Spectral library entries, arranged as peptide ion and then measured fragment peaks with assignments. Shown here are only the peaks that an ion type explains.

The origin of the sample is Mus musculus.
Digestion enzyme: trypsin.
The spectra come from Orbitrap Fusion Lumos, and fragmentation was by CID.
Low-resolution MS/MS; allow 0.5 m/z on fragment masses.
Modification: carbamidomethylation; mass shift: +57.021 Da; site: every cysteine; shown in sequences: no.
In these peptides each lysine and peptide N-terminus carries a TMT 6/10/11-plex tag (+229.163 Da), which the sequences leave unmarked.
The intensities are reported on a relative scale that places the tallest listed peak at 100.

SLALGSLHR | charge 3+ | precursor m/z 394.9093
[175.1, 15] (y1)
[285.3, 13] (y5²⁺)
[312.2, 42] (y2)
[341.8, 29] (y6²⁺)
[377.2, 100] (y7²⁺)
[379.9, 30] (b6²⁺)
[425.3, 67] (y3)
[426.3, 11] (y3 M+1)
[430.3, 12] (b2)
[501.3, 15] (b3)
[505.1, 55] (b8²⁺)
[682.4, 11] (y6)
[758.5, 12] (b6)
Certainty: 0.95

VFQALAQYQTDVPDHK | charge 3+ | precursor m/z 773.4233
[376.2, 35] (y1)
[458.3, 25] (b2-H2O)
[513.3, 36] (y2)
[576.0, 23] (b8²⁺ or y8-H2O²⁺)
[675.5, 21] (b4)
[690.6, 35] (b10²⁺)
[725.5, 100] (y4)
[726.5, 41] (y4 M+1)
[730.5, 27] (y10²⁺)
[788.5, 26] (b5)
[939.5, 22] (y6)
[987.6, 56] (b7)
[988.7, 35] (b7 M+1)
Certainty: 0.99